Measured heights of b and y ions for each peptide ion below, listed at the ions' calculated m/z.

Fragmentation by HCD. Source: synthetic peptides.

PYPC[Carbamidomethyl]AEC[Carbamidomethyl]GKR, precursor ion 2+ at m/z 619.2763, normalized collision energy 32
[175.1190, 5] <y1>
[261.1234, 16] <b2>
[303.2139, 1] <y2>
[358.1761, 1] <b3>
[360.2354, 1] <y3>
[440.6918, 5] <y7²⁺>
[489.2182, 100] <y8²⁺>
[518.2068, 1] <b4>
[520.2661, 4] <y4>
[570.7499, 13] <y9²⁺>
[589.2439, 1] <b5>
[649.3086, 3] <y5>
[720.3458, 11] <y6>
[880.3764, 11] <y7>
[977.4291, 68] <y8>
[1140.4924, 2] <y9>

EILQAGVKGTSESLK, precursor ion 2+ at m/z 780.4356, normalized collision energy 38
[147.1128, 51] <y1>
[243.1339, 100] <b2>
[260.1969, 20] <y2>
[347.2289, 27] <y3>
[425.2375, 6] <y8²⁺>
[476.2715, 8] <y4>
[484.2766, 10] <b4>
[538.8010, 10] <y11²⁺>
[555.3137, 2] <b5>
[563.3035, 16] <y5>
[612.3351, 2] <b6>
[659.3723, 17] <y13²⁺>
[664.3512, 13] <y6>
[721.3727, 65] <y7>
[849.4677, 55] <y8>
[948.5360, 16] <y9>
[1005.5575, 54] <y10>
[1076.5946, 59] <y11>
[1204.6532, 10] <y12>
[1317.7373, 8] <y13>

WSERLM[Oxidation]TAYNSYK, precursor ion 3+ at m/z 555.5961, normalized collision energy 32
[147.1128, 22] <y1>
[310.1761, 15] <y2>
[373.1794, 2] <y6²⁺>
[397.2082, 10] <y3>
[511.2511, 13] <y4>
[631.8135, 4] <y10²⁺>
[674.3144, 28] <y5>
[696.3348, 26] <y11²⁺>
[739.8508, 100] <y12²⁺>
[745.3515, 18] <y6>
[759.8377, 5] <b12²⁺>
[846.3992, 12] <y7>
[993.4346, 2] <y8>

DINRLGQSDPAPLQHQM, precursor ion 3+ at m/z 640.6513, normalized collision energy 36
[150.0583, 13] <y1>
[229.1183, 17] <b2>
[272.1208, 1] <y4²⁺>
[278.1169, 11] <y2>
[335.1876, 2] <b6²⁺>
[343.1612, 3] <b3>
[377.1892, 72] <y6²⁺>
[399.2169, 6] <b7²⁺>
[412.7078, 2] <y7²⁺>
[415.1758, 57] <y3>
[442.7329, 4] <b8²⁺>
[461.2342, 15] <y8²⁺>
[499.2623, 23] <b4>
[500.2463, 8] <b9²⁺>
[543.2344, 16] <y4>
[548.7727, 4] <b10²⁺>
[612.3464, 16] <b5>
[632.8177, 1] <b12²⁺>
[656.3185, 13] <y5>
[669.3679, 14] <b6>
[753.3712, 100] <y6>
[797.4265, 14] <b7>
[824.4083, 10] <y7>
[846.4177, 3] <y15²⁺>
[884.4584, 10] <b8>
[921.4611, 22] <y8>
[999.4854, 81] <b9>
[1123.5200, 1] <y10>
[1167.5753, 10] <b11>

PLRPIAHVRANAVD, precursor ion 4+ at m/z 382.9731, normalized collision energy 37
[134.0448, 63] <y1>
[211.1441, 10] <b2>
[289.1947, 7] <b5²⁺>
[324.7132, 9] <b6²⁺>
[367.2452, 24] <b3>
[371.2331, 9] <b10³⁺>
[393.2427, 21] <b7²⁺>
[409.2474, 37] <b11³⁺>
[520.8275, 17] <b9²⁺>
[556.3460, 9] <b10²⁺>
[577.3820, 8] <b5>
[613.3674, 100] <b11²⁺>
[648.4191, 29] <b6>

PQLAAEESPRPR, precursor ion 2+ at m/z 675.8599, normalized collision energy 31
[175.1190, 12] <y1>
[226.1186, 100] <b2>
[272.1717, 16] <y2>
[339.2027, 47] <b3>
[410.2398, 29] <b4>
[506.7621, 12] <y9²⁺>
[525.3256, 12] <y4>
[563.3042, 30] <y10²⁺>
[612.3576, 46] <y5>
[627.3335, 39] <y11²⁺>
[741.4002, 36] <y6>
[870.4428, 29] <y7>
[941.4799, 37] <y8>
[1012.5170, 46] <y9>
[1125.6011, 55] <y10>

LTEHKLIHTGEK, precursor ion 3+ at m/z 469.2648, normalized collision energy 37
[147.1128, 100] <y1>
[215.1390, 17] <b2>
[276.1554, 16] <y2>
[286.1454, 15] <y5²⁺>
[333.1768, 41] <y3>
[434.2245, 86] <y4>
[531.8063, 38] <y9²⁺>
[571.2834, 70] <y5>
[609.3355, 23] <b5>
[646.8515, 19] <y11²⁺>
[684.3675, 25] <y6>
[722.4196, 16] <b6>
[797.4516, 73] <y7>
[925.5466, 32] <y8>

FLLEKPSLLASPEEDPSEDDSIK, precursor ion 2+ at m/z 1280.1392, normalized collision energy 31
[261.1598, 41] <b2>
[347.2289, 7] <y3>
[374.2438, 21] <b3>
[462.2558, 9] <y4>
[503.2864, 16] <b4>
[577.2828, 7] <y5>
[631.3813, 8] <b5>
[890.4102, 100] <y8>
[1005.4371, 12] <y9>
[1028.9996, 7] <y19²⁺>
[1041.6343, 11] <b9>
[1112.6714, 12] <b10>
[1150.0630, 8] <y21²⁺>
[1199.7035, 13] <b11>
[1360.5751, 29] <y12>
[1447.6071, 23] <y13>
[1518.6442, 19] <y14>
[1631.7283, 7] <y15>
[1669.8683, 12] <b15>
[1928.8971, 30] <y18>

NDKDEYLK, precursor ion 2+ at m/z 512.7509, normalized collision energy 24
[147.1128, 100] <y1>
[230.0771, 35] <b2>
[260.1969, 86] <y2>
[358.1721, 4] <b3>
[398.2160, 56] <y6²⁺>
[423.2602, 23] <y3>
[455.7295, 79] <y7²⁺>
[473.1991, 29] <b4>
[552.3028, 31] <y4>
[602.2416, 17] <b5>
[667.3297, 63] <y5>
[765.3050, 29] <b6>
[795.4247, 63] <y6>
[878.3890, 57] <b7>
[910.4517, 22] <y7>

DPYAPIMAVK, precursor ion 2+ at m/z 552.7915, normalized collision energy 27
[147.1128, 28] <y1>
[213.0870, 19] <b2>
[329.7014, 18] <y6²⁺>
[376.1503, 45] <b3>
[447.1874, 28] <b4>
[495.2781, 26] <y9²⁺>
[658.3956, 100] <y6>
[729.4327, 40] <y7>
[892.4961, 47] <y8>

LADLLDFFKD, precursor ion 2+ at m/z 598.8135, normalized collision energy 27
[134.0448, 28] <y1>
[185.1284, 70] <b2>
[262.1397, 20] <y2>
[300.1554, 58] <b3>
[409.2082, 16] <y3>
[413.2395, 18] <b4>
[556.2766, 24] <y4>
[671.3035, 34] <y5>
[784.3876, 42] <y6>
[788.4189, 8] <b7>
[897.4716, 30] <y7>
[1012.4986, 100] <y8>
[1083.5356, 41] <y9>

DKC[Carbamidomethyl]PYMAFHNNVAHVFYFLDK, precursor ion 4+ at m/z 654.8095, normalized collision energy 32
[147.1128, 93] <y1>
[244.1292, 74] <b2>
[262.1397, 71] <y2>
[375.2238, 39] <y3>
[404.1598, 100] <b3>
[501.2126, 10] <b4>
[522.2922, 41] <y4>
[534.7793, 24] <y8²⁺>
[535.2720, 20] <y13³⁺>
[562.5819, 16] <b14³⁺>
[595.6047, 8] <b15³⁺>
[644.6275, 10] <b16³⁺>
[651.6541, 7] <y16³⁺>
[664.2759, 14] <b5>
[676.8535, 6] <y11²⁺>
[685.3555, 43] <y5>
[689.7870, 16] <b11²⁺>
[706.0085, 10] <y17³⁺>
[733.8750, 15] <y12²⁺>
[738.3594, 40] <y18³⁺>
[774.8398, 27] <b13²⁺>
[785.6995, 8] <b19³⁺>
[791.7029, 14] <y19³⁺>
[802.4044, 40] <y13²⁺>
[832.4240, 94] <y6>
[843.3692, 11] <b14²⁺>
[875.9387, 14] <y14²⁺>
[911.4572, 29] <y15²⁺>
[931.4924, 50] <y7>
[976.9774, 33] <y16²⁺>
[1058.5092, 20] <y17²⁺>
[1068.5513, 26] <y8>
[1139.5884, 23] <y9>

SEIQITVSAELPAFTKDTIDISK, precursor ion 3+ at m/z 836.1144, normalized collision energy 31
[147.1128, 27] <y1>
[217.0819, 20] <b2>
[234.1448, 38] <y2>
[330.1660, 82] <b3>
[347.2289, 20] <y3>
[458.2245, 14] <b4>
[462.2558, 14] <y4>
[571.3086, 16] <b5>
[584.3164, 10] <y10²⁺>
[668.3614, 80] <y12²⁺>
[676.3876, 8] <y6>
[724.9034, 20] <y13²⁺>
[771.4247, 14] <b7>
[789.4247, 12] <y14²⁺>
[791.4146, 13] <y7>
[824.9432, 21] <y15²⁺>
[868.4593, 81] <y16²⁺>
[917.9935, 37] <y17²⁺>
[919.5095, 15] <y8>
[968.5173, 57] <y18²⁺>
[1020.5572, 18] <y9>
[1025.0593, 12] <y19²⁺>
[1167.6256, 15] <y10>
[1335.7155, 100] <y12>
[1448.7996, 16] <y13>

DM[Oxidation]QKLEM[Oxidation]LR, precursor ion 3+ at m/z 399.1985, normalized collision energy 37
[175.1190, 100] <y1>
[218.1228, 2] <y3²⁺>
[263.0696, 16] <b2>
[288.2030, 84] <y2>
[391.1282, 5] <b3>
[403.2336, 13] <y6²⁺>
[435.2384, 43] <y3>
[564.2810, 46] <y4>
[632.3073, 1] <b5>
[677.3651, 40] <y5>
[805.4600, 3] <y6>